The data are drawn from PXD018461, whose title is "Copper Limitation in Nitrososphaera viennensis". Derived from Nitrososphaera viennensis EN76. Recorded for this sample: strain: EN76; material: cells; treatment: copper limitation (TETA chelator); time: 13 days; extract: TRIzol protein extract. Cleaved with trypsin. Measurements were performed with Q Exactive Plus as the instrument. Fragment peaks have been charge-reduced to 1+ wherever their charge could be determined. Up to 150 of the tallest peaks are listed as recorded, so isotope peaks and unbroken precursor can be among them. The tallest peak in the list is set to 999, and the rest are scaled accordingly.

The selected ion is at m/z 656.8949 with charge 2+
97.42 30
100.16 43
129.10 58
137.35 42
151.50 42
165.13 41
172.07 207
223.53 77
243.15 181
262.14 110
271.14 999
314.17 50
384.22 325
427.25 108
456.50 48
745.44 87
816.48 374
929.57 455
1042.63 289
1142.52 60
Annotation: 129.10 (y1-18), 172.07 (b2), 243.15 (a3), 262.14 (y2), 271.14 (b3), 314.17 (internal-LAE), 384.22 (b4), 427.25 (internal-LLAE), 745.44 (y6), 816.48 (y7), 929.57 (y8), 1042.63 (y9)
Proposed peptides:
1) [Carbamyl]-GAVLLAELLKDK	0.85
PTMs: carbamylation on the N-terminus
Molecular formula: C59H105N15O18
Theoretical neutral mass: 1311.7762 Da
Error: -0.7 ppm
Bond coverage: 6 of 11
Protein: aspartate-semialdehyde dehydrogenase (asd, A0A060HJF8)
Residues: 344-355
Neutral mass: 1311.775 Da
Order not fixed by the main ion series: G1-A2, E7-K10, D11-K12